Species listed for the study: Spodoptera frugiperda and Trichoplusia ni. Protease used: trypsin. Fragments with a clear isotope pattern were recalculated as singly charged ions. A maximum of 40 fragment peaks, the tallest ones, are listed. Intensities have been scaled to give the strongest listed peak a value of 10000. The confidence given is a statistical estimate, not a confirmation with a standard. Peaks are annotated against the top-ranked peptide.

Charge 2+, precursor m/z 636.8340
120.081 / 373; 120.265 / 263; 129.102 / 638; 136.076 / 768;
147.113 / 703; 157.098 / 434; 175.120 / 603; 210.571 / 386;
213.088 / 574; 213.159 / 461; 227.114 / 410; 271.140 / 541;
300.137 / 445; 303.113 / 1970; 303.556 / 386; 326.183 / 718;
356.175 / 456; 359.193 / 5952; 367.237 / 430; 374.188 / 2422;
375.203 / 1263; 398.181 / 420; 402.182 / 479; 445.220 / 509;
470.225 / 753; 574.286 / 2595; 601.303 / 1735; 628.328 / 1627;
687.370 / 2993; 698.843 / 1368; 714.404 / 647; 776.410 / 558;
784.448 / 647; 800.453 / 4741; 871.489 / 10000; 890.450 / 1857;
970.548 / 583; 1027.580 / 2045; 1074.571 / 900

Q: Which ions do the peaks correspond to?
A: 147.113 y1 | 359.193 y3 | 574.286 y5 | 687.370 y6 | 800.453 y7 | 871.489 y8 | 1027.580 y10 | 303.113 b4 | 402.182 b5 | 129.102 y1-18 | 470.225 y4-17 | 374.188 a5 | 628.328 parent-17(2+) | 157.098 internal GV | 213.088 internal PD

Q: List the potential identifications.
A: GGMGVALLSQPDK
Assignment confidence: secure

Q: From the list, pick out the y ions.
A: y1, y3, y5, y6, y7, y8 and y10.

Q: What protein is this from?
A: tRNA-dihydrouridine(20) synthase [NAD(P)+]-like (LOC113501091, A0A7E5WCL7, Trichoplusia ni), residues 119 to 131.

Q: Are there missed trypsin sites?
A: No.